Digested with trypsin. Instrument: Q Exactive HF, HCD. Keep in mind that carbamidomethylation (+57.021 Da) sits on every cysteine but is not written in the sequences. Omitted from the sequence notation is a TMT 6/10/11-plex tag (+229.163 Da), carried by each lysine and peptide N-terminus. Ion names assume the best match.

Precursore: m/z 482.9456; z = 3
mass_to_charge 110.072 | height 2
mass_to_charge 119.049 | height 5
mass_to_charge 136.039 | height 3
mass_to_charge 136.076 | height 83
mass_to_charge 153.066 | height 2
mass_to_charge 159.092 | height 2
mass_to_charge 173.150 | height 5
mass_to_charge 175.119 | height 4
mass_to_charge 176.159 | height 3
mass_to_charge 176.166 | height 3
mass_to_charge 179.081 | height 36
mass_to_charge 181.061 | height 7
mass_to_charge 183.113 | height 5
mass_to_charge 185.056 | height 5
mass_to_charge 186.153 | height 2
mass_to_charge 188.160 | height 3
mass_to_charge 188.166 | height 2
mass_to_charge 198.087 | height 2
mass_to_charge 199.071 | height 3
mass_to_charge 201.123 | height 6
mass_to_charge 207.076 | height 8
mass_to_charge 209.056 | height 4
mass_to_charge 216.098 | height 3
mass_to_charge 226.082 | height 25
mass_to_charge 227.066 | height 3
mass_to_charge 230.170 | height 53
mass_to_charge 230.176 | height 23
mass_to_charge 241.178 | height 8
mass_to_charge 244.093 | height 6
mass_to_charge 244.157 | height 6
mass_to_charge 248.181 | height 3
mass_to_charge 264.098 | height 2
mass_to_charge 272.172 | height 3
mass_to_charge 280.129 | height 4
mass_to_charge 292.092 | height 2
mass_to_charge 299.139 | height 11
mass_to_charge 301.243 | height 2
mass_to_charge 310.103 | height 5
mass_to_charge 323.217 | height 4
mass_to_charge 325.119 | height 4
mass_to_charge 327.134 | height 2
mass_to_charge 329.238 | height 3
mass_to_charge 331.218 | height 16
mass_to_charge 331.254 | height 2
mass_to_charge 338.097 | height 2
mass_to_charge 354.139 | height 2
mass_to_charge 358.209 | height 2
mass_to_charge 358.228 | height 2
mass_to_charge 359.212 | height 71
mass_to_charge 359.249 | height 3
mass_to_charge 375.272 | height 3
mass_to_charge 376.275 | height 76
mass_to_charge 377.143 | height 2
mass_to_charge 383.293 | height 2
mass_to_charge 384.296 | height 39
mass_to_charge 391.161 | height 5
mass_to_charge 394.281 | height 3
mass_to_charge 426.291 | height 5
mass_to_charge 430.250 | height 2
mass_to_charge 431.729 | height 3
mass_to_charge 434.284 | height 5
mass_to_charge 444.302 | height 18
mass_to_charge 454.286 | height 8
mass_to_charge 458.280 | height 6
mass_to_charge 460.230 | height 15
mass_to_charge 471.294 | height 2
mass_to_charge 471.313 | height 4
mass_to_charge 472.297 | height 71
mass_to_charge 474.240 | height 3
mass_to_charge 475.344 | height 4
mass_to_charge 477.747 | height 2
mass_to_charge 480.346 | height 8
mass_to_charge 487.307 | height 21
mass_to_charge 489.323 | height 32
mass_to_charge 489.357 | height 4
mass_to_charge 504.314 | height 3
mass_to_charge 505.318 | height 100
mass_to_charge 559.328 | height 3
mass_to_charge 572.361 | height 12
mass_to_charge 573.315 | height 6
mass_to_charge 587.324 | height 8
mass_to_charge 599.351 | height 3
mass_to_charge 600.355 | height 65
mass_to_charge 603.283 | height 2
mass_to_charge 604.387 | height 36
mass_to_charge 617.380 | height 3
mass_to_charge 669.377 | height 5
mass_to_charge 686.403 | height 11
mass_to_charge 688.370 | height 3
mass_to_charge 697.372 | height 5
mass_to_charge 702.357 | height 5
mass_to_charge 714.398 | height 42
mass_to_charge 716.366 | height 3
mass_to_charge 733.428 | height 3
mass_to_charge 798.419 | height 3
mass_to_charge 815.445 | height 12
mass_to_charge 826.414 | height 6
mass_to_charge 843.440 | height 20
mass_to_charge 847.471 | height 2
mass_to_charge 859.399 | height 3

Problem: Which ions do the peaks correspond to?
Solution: 376.275 = y1 +K, 505.318 = y2 +E, 604.387 = y3 +V, 733.428 = y4 +E, 847.471 = y5 +N, 359.212 = b1 +E, 472.297 = b2 +L, 600.355 = b3 +Q, 714.398 = b4 +N, 843.440 = b5 +E, 359.249 = y1-NH3, 487.307 = y2-H2O, 244.157 = y2-H2O++, 358.209 = y4-H2O++, 454.286 = b2-H2O, 697.372 = b4-NH3, 826.414 = b5-NH3, 331.218 = a1, 444.302 = a2, 572.361 = a3, 686.403 = a4, 815.445 = a5, 216.098 = internal NE-CO, 226.082 = internal NE-H2O, 244.093 = internal NE, 230.170 = cleaved tag

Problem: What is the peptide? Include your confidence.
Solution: ELQNEVEK, almost certain

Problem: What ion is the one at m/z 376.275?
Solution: The peak at m/z 376.275 is y1: the last residue (K), charge 1+.